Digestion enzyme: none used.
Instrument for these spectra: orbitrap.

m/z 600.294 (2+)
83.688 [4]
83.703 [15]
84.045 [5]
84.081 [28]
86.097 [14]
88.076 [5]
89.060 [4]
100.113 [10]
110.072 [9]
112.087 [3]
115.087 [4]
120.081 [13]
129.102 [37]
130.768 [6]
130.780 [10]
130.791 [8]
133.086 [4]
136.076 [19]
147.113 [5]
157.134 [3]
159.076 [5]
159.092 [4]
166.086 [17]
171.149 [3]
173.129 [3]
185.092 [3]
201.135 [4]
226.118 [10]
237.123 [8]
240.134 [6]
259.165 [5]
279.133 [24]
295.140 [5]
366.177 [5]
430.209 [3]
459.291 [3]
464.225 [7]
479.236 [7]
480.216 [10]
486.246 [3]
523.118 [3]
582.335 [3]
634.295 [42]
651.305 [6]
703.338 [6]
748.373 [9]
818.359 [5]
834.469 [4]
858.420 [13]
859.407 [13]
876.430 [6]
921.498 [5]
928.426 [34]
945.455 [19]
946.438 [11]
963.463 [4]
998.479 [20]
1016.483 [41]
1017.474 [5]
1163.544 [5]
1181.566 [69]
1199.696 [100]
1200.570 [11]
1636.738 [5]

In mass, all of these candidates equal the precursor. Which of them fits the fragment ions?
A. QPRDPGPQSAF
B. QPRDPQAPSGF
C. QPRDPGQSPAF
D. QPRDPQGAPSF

A, that is, QPRDPGPQSAF.

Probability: 0.99
Annotation:
imm. Q-NH3: 84.05
imm. R-NH3: 112.09
imm. F: 120.08
y1: 166.09
b2: 226.12
y2: 237.12
b7-NH3^2+: 366.18
b8-NH3^2+: 430.21
b4-H2O: 479.24
b4-NH3: 480.22
b6-NH3: 634.30
y7: 703.34
b7: 748.37
y8: 818.36
b8-H2O: 858.42
b8-NH3: 859.41
b8: 876.43
b9-H2O: 945.46
b9-NH3: 946.44
b9: 963.46
b10-H2O: 1016.48
b10-NH3: 1017.47